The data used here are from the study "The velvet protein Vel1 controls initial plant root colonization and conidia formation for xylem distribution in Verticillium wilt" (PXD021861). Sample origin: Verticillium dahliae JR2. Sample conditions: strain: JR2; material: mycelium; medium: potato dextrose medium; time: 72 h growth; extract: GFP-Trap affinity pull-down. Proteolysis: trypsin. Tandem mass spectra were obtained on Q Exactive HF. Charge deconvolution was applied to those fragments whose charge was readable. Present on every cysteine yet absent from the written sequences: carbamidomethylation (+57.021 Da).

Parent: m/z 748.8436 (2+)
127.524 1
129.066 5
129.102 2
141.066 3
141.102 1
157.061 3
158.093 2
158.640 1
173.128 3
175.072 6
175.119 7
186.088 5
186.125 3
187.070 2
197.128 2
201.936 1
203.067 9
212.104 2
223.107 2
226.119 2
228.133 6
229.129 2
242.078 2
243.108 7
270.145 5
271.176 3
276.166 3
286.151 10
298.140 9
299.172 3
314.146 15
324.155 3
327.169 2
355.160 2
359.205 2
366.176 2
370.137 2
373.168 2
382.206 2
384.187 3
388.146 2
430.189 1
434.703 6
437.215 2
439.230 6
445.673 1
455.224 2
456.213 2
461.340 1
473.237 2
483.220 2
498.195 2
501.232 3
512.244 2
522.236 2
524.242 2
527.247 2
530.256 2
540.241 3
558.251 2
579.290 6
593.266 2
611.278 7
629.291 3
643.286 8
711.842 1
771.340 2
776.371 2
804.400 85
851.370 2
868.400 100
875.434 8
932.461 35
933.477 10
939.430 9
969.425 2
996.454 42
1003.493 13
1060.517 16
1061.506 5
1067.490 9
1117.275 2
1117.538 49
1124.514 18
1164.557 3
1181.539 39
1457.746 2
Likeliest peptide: N(+0.98)SIGGAGAPQGM(+15.99)YTR (99%)
Chemical formula: C61H97N19O23S
Precursor mass error: +0.1 ppm
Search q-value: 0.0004
Precursor neutral mass: 1495.673 Da
Order not shown by the fragments: N1-S2, G11-M12
Fragment ions: int. GA at 129.07; y1-NH3 at 158.09; a2 at 175.07; y1 at 175.12; int. QG at 186.09; b2 at 203.07; int. PQ at 226.12; int. IGG at 228.13; int. GGAG at 243.11; y2 at 276.17; b3-H2O at 298.14; int. IGGA at 299.17; b4-H2O at 355.16; b4 at 373.17; b5 at 430.19; y7^2 at 434.70; y3 at 439.23; a6 at 473.24; b6-H2O at 483.22; b6 at 501.23; a7 at 530.26; b7-H2O at 540.24; b7 at 558.25; y5-CH4SO at 579.29; b8-H2O at 611.28; b8 at 629.29; y5 at 643.29; y6 at 771.34; y7-CH4SO at 804.40; y7-NH3 at 851.37; y7 at 868.40; y8-CH4SO at 875.43; y9-CH4SO at 932.46; y8 at 939.43; y9 at 996.45; y10-CH4SO at 1003.49; y11-CH4SO at 1060.52; y10 at 1067.49; y12-CH4SO at 1117.54; y11 at 1124.51; y12 at 1181.54